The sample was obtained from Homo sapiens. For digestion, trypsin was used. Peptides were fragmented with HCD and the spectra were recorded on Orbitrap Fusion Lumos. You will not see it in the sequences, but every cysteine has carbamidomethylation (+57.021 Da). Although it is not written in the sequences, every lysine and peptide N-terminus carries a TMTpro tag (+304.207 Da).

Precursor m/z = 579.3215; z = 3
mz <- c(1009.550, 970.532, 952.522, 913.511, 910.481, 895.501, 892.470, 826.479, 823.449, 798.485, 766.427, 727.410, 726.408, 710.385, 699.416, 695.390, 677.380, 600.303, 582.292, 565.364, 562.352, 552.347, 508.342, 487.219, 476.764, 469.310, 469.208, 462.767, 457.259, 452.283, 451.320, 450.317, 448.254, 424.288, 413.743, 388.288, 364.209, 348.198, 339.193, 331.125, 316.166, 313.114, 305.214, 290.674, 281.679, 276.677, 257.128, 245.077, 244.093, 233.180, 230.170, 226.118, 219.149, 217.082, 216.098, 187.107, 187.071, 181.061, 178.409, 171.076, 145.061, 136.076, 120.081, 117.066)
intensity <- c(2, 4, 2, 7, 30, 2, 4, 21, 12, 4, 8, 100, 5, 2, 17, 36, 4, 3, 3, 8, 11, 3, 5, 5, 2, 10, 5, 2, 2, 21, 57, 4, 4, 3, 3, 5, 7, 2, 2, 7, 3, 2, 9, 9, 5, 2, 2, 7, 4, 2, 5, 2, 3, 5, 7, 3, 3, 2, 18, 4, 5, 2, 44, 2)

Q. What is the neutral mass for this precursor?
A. Applying (m/z − 1.00728) × 3 yields 1734.943 Da.

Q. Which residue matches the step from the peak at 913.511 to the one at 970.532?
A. Gap 57.021: glycine (G), residue mass 57.021.

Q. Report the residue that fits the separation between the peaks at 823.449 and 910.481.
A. Gap: 87.032 | Match: serine (S) | Residue mass: 87.032

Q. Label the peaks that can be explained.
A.
mz,ion
727.41,b3
451.32,y1
120.08,F immonium
695.39,y3
910.48,y6
826.48,b4
452.28,b1
699.42,a3
823.45,y5
562.35,y2-H2O
305.21,cleaved tag
766.43,y4
331.13,internal-SGAD
913.51,b5
216.10,internal-SGA
245.08,internal-DE
145.06,internal-SG
281.68,y2-H2O^2
217.08,internal-DE-CO
970.53,b6
244.09,internal-GAD
677.38,y3-H2O
798.49,a4
892.47,y6-H2O
552.35,a2
424.29,a1
187.11,internal-VS
187.07,internal-AD
710.39,b3-NH3
339.19,y3-H2O^2
117.07,internal-SG-CO
952.52,b6-H2O
895.50,b5-H2O
1009.55,y7
348.20,y3^2

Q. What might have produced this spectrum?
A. FQFVSGADEK (prob. 99%)

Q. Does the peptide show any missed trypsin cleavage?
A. Zero missed sites.

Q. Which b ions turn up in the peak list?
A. b1, b3, b4, b5 and b6.